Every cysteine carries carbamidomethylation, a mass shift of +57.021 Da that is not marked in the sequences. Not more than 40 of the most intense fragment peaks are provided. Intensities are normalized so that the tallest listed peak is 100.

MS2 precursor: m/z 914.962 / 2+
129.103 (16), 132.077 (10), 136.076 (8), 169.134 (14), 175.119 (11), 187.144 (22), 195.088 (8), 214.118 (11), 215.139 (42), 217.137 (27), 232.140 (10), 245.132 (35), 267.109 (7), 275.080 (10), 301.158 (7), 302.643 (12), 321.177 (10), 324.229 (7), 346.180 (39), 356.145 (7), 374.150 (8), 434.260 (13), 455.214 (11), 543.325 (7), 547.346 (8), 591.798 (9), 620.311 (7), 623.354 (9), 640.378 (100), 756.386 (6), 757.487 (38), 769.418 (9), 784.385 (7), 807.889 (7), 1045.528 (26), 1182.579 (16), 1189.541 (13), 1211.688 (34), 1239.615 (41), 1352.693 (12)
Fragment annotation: 175.119 y1, 187.144 a2, 195.088 GH internal, 215.139 b2, 232.140 y2, 267.109 HE internal, 346.180 b3, 543.325 y5, 591.798 y10²⁺, 620.311 y11²⁺, 623.354 y6-NH3, 640.378 y6, 756.386 a7, 769.418 y7, 784.385 b7, 807.889 y14²⁺, 1045.528 y9, 1182.579 y10, 1189.541 b10, 1239.615 y11, 1352.693 y12
Best hit: TLMMLGHEFEPPTLGR
How sure: 99%
PTMs: none; Chemical formula: C81H129N21O23S2; Share of listed intensity explained: 59%; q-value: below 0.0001; Protein match: Mitochondrial carrier 2 (EmuJ_000505100, A0A068Y6G6); Position in protein: 36-51; Measured neutral mass: 1827.909 Da
Apparently also in the isolation window: IMVNCPEEVPIILSSK/2 at m/z 914.98, with 245.132 b2, 321.177 y3, 434.260 y4, 547.346 y5, 757.487 y7, 1211.688 y11

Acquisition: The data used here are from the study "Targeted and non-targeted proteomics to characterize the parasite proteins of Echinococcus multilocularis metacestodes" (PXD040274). organism=Echinococcus multilocularis. Vesicle tissue lysed in 8 M urea, reduced, alkylated, short SDS-PAGE, lane cut into five slices, in-gel trypsin digestion; nanoLC C18 40-min gradient on Q Exactive, data-dependent top-10 label-free acquisition. Sample details: material: metacestode vesicle tissue; method: nanoLC C18, Q Exactive, data-dependent label-free. The digest was prepared with trypsin. The data were collected using HCD fragmentation.